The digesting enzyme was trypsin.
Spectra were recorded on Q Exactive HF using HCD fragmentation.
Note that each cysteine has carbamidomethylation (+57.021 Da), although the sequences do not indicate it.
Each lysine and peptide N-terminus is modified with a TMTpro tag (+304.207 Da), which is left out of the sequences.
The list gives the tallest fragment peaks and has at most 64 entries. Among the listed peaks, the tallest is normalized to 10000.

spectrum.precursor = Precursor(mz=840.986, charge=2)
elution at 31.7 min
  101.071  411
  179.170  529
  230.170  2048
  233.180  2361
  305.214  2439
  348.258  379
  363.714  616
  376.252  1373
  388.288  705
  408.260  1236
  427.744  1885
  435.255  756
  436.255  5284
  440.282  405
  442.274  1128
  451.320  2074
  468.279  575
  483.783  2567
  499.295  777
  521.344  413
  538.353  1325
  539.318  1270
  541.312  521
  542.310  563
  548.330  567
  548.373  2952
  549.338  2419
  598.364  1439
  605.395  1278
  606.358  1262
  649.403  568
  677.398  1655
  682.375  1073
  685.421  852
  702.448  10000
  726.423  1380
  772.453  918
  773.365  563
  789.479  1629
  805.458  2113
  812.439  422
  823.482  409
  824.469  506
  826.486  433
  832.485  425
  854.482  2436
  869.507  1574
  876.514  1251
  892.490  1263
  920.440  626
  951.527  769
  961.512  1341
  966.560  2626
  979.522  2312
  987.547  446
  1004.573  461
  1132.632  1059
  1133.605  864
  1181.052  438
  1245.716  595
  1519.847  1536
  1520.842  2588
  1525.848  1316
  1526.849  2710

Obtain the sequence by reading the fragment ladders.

Given a precursor m/z of 840.986 and a charge of 2+, the neutral mass equals 1679.957 Da.

y-ion ladder, read starting at the C-terminus, from H2O plus a proton (19.018):
y1 451.320: +432.302 = K(+304.21)
y2 548.373: +97.053 = P
y3 605.395: +57.022 = G
y4 702.448: +97.053 = P
y5 789.479: +87.031 = S
y6 876.514: +87.035 = S
y7 1004.573: +128.059 = Q
y? 1132.632: +128.059 = maybe Q, or A + G; order not shown
y? 1245.716: +113.084 = L/I
MH+ - last y ion: 435.25 = M with the terminal +304.21

In the b series, reading runs from the N-terminus and begins at a proton (1.007):
b1 436.255: +435.248 = M with the terminal +304.21
b2 549.338: +113.083 = L/I
b3 606.358: +57.020 = G
b4 677.398: +71.040 = A
b5 805.458: +128.060 = Q
b6 892.490: +87.032 = S
b7 979.522: +87.032 = S
b9 1133.605: +154.083 = maybe G + P; order not shown
From the final b ion to the whole peptide (MH+ minus water): 529.35 = maybe K(+304.21) + P; order not shown

MIGAQSSPGPK is the matched peptide, and its calculated mass is 1679.953 Da. The steps do not tell L from I, so the letters chosen there are not shown by the ladders.

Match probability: 0.99
Marked peaks: [(451.320, "y(1)"), (548.373, "y(2)"), (605.395, "y(3)"), (702.448, "y(4)"), (789.479, "y(5)"), (876.514, "y(6)"), (1004.573, "y(7)"), (1132.632, "y(9)"), (1245.716, "y(10)"), (436.255, "b(1)"), (549.338, "b(2)"), (606.358, "b(3)"), (677.398, "b(4)"), (805.458, "b(5)"), (892.490, "b(6)"), (979.522, "b(7)"), (1133.605, "b(9)"), (685.421, "y(4)-NH3"), (772.453, "y(5)-NH3"), (987.547, "y(7)-NH3"), (961.512, "b(7)-H2O"), (408.260, "a(1)"), (521.344, "a(2)"), (649.403, "a(4)"), (951.527, "a(7)"), (101.071, "imm(Q)"), (305.214, "intact tag")]